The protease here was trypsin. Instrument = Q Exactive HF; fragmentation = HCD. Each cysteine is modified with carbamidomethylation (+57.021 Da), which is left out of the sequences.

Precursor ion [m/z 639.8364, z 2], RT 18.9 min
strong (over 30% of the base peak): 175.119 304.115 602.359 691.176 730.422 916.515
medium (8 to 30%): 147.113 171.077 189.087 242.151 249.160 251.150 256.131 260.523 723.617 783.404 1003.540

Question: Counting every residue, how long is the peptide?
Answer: Its length is 13 residues.

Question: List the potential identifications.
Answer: TSSSSVQGTGLVR
Reliability: very strong
Other contenders: -

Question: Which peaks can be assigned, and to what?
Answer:
171.077,b2-18
175.119,y1
189.087,b2
602.359,y6
730.422,y7
916.515,y9
1003.540,y10